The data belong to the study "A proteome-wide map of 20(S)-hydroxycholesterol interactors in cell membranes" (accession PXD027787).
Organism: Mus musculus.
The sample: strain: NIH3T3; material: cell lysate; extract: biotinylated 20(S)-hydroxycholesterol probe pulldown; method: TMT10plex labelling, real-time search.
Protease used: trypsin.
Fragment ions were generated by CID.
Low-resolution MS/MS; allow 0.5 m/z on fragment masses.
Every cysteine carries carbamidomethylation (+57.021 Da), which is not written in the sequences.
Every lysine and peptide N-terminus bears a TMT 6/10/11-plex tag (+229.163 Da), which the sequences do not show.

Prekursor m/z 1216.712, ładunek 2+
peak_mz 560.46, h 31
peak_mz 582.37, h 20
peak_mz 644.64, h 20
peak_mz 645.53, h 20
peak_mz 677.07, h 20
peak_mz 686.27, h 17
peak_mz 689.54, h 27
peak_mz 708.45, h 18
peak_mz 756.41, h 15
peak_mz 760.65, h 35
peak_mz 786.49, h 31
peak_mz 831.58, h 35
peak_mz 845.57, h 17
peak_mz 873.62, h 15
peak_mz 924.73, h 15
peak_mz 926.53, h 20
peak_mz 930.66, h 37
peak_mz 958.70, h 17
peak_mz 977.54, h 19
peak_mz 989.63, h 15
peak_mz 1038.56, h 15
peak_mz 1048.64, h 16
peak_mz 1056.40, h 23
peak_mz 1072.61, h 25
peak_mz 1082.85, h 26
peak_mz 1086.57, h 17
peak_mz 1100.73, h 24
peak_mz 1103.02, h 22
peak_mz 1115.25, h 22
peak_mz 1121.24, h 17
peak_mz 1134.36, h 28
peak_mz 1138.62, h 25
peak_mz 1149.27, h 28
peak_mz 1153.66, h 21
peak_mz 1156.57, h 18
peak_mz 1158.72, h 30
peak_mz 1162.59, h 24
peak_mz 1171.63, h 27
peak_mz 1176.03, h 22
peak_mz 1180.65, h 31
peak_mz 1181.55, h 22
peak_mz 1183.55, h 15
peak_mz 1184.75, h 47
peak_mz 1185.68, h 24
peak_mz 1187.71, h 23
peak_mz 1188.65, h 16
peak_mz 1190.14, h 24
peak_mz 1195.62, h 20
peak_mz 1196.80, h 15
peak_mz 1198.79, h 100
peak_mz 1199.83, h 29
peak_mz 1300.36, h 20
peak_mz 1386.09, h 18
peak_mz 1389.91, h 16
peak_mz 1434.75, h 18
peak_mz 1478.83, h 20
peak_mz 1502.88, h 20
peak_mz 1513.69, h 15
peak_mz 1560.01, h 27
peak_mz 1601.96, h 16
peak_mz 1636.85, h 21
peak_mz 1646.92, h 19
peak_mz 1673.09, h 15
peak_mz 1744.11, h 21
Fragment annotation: 930.66 is y7 or b7; 760.65 is y5; 831.58 is y6; 786.49 is b5; 560.46 is b3; 689.54 is y4; 1560.01 is y14; 1072.61 is a9; 1100.73 is b9; 1744.11 is b16; 1502.88 is y13 or b13; 645.53 is a4; 1646.92 is y15; 845.57 is a6; 1389.91 is b12; 1601.96 is b14; 1673.09 is b15; 873.62 is b6
Best candidate: IGCLLSGGLDSSLVAASLLK
Conf.: near certain, 99%
Mods: only the fixed ones
Calculated mass: 2431.4126 Da
Bond coverage: 8 of 19
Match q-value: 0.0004
Protein: Asparagine synthetase [glutamine-hydrolyzing] (Asns, Q61024)
Location: 253-272
Measured neutral mass: 2431.409 Da